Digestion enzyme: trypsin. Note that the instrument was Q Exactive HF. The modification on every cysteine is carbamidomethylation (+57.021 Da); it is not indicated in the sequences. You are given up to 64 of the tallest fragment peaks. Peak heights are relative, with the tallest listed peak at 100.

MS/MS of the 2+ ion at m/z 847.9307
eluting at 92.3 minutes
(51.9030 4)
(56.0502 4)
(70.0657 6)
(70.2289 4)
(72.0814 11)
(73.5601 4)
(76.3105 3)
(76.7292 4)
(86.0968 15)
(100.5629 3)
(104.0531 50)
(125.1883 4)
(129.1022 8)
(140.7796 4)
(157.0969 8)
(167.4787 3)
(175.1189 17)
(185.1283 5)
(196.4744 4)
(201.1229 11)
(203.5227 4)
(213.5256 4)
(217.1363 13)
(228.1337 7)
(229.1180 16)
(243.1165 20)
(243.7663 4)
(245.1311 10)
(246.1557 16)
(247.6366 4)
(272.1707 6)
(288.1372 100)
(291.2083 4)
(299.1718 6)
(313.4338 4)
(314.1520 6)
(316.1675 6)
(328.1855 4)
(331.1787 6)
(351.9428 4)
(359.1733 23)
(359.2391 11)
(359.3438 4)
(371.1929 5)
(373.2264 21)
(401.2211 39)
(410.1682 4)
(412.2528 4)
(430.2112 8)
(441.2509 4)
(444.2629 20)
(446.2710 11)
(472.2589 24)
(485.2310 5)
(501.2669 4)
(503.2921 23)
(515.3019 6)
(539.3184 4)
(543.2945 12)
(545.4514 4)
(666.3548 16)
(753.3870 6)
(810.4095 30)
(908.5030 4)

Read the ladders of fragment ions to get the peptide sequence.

Precursor neutral mass is 1693.847 Da (m/z 847.9307, charge state 2+).

Here is the y series, read from the C-terminus and starting from water plus a proton (19.018):
y1 175.1189: +156.1011 = R
y2 246.1557: +71.0368 = A
y3 359.2391: +113.0834 = L/I
y4 446.2710: +87.0319 = S
y5 503.2921: +57.0211 = G
y6 666.3548: +163.0627 = Y
y7 753.3870: +87.0322 = S
y8 810.4095: +57.0225 = G
Going from the last y ion to the whole peptide (MH+): 884.44 = a gap that this step does not resolve

Reading the b ions from the N-terminus, with a proton (1.007) as the start:
b? 157.0969: +156.0896 = a gap that may be R, or G + V (this step gives no order)
b? 288.1372: +131.0403 = M
b? 401.2211: +113.0839 = L/I
b? 472.2589: +71.0378 = A
b? 543.2945: +71.0356 = A

Between the cleavages of b 543.2945 and y 810.4095, by the precursor mass: 342.16 = a gap that this step does not resolve

From these steps alone: [156.0896 Da]MLAA[342.16 Da]GSYGSLAR. Mass does not tell L from I, so L stands for either.

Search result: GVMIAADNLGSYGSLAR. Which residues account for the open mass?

156.0896 = GV (calculated 156.090)
342.16 = DNL (calculated 342.154)
The peptide's calculated mass is 1693.846 Da.

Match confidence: very strong, 99%
Fragment annotation: 288.1372 [b3], 104.0531 [imm. M], 401.2211 [b4], 810.4095 [y8], 472.2589 [b5], 503.2921 [y5], 373.2264 [a4], 444.2629 [a5], 175.1189 [y1], 246.1557 [y2], 666.3548 [y6], 86.0968 [imm. L/I], 217.1363 [MI-CO internal], 543.2945 [b6], 359.2391 [y3], 72.0814 [imm. V], 201.1229 [SL internal], 446.2710 [y4], 245.1311 [MI internal], 129.1022 [a2], 157.0969 [b2], 228.1337 [NL internal], 515.3019 [a6], 753.3870 [y7], 316.1675 [MIA internal], 371.1929 [IAAD internal], 185.1283 [IA internal]